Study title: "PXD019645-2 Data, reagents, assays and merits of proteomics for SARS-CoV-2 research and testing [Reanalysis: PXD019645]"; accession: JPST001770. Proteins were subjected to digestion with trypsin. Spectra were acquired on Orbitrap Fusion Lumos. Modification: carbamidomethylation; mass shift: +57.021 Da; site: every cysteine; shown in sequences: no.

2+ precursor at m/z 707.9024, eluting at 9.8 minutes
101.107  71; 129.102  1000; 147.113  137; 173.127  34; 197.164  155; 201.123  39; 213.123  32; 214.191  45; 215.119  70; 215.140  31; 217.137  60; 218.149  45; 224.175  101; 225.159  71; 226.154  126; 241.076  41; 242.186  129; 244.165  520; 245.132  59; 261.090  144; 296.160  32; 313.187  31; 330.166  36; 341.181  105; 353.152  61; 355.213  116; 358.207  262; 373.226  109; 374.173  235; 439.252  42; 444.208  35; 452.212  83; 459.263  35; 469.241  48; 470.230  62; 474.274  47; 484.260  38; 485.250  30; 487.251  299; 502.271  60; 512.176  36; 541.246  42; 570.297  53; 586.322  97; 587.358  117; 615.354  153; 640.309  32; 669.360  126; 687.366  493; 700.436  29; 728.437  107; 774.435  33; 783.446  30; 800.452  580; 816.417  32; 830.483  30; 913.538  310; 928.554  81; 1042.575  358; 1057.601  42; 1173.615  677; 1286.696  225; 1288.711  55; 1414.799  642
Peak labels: y(1) +K 147.11 | y(2) +P 244.17 | y(3) +N 358.21 | y(4) +E 487.25 | y(5) +V 586.32 | y(6) +T 687.37 | y(7) +I 800.45 | y(8) +I 913.54 | y(9) +E 1042.58 | y(10) +M 1173.62 | y(11) +L 1286.70 | b(2) +KL 242.19 | b(3) +M 373.23 | b(4) +E 502.27 | b(5) +I 615.35 | b(6) +I 728.44 | b(8) +TV 928.55 | b(9) +E 1057.60 | y(1)-H2O 129.10 | y(2)-H2O 226.15 | y(3)-NH3 341.18 | y(4)-H2O 469.24 | y(4)-NH3 470.23 | y(6)-H2O 669.36 | b(2)-H2O 224.18 | b(2)-NH3 225.16 | b(3)-H2O 355.21 | b(4)-H2O 484.26 | a(1) 101.11 | a(2) 214.19 | a(4) 474.27 | a(5) 587.36 | precursor 1414.80 | internal TV-CO 173.13 | internal TV 201.12 | internal IT 215.14 | internal LM-CO 217.14 | internal LM 245.13 | internal ME 261.09 | internal TVE 330.17 | internal LME 374.17 | internal TVEN 444.21
Suggested sequence: KLMEIITVENPK
Confidence: 0.99
Elemental formula: C63H111N15O19S
Theoretical neutral mass: 1413.7901 Da
Precursor mass error: +0.1 ppm
Bonds covered: 11 of 11
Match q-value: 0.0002